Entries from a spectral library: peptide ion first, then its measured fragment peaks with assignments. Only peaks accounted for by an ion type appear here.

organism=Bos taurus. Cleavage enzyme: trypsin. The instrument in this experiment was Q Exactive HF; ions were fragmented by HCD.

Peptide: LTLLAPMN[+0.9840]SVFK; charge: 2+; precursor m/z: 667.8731
[120.081:1.000] (imm F)
[129.102:0.341] (y1-H2O)
[130.087:0.134] (y1-NH3)
[147.113:0.256] (y1)
[187.144:0.233] (a2)
[197.128:0.198] (b2-H2O)
[199.180:0.133] (int. LL-CO)
[215.139:0.282] (b2)
[227.176:0.132] (int. LL)
[294.181:0.121] (y2)
[310.212:0.404] (b3-H2O)
[328.220:0.118] (b3)
[480.281:0.191] (y4)
[595.309:0.193] (y5)
[823.401:0.611] (y7)
[894.438:0.361] (y8)
[1007.525:0.124] (y9)
Confidence in the match: 95%